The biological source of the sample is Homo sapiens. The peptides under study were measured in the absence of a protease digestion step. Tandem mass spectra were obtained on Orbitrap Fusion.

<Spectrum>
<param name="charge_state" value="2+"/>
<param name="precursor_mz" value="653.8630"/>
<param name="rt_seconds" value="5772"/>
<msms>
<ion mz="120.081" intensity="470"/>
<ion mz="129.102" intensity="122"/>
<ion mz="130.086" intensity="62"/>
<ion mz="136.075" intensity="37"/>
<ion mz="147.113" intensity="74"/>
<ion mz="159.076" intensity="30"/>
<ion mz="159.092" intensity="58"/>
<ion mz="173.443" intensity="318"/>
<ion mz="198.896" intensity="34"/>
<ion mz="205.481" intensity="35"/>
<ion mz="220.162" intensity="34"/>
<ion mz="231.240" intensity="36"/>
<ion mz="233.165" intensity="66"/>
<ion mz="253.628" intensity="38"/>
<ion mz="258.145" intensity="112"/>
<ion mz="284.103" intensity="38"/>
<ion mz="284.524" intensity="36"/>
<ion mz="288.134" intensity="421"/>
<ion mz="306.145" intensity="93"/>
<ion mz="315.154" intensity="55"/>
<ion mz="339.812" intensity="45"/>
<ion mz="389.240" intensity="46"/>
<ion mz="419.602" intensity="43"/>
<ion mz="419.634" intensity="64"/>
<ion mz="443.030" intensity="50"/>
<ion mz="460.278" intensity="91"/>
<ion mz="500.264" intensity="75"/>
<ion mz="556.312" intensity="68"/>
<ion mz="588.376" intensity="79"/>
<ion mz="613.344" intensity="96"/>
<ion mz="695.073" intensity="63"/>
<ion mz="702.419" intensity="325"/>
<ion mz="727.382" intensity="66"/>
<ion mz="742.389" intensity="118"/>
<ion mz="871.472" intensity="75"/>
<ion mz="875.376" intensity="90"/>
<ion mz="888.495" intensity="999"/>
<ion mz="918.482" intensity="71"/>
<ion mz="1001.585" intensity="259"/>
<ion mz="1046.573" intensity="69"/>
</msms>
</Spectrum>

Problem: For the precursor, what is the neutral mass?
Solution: With 1.00728 as the proton mass, (m/z − 1.00728) × 2 = 1305.711 Da.

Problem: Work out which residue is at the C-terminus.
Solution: Lysine (K)

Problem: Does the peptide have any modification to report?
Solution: Negative.

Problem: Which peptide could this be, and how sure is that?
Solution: GTFIWNKALEK (confidence 99%)

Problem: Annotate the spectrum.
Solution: y1 147.113, y3 389.240, y4 460.278, y5 588.376, y6 702.419, y7 888.495, y8 1001.585, b2 159.076, b3 306.145, b8 918.482, y1-H2O 129.102, y1-NH3 130.086, y2-H2O 258.145, y7-NH3 871.472, b3-H2O 288.134, internal-WNKA 500.264, Imm-F 120.081, Imm-W 159.092

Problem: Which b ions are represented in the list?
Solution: b2, b3 and b8.

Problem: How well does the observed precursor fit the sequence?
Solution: The theoretical value, m/z 653.8613, yields a relative error of +2.5 ppm.

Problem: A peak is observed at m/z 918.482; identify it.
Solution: m/z 918.482 represents b8, namely the first 8 residues (GTFIWNKA), charge 1+.

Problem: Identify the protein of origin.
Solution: Splicing factor Cactin (CACTIN, Q8WUQ7), residues 208 to 218.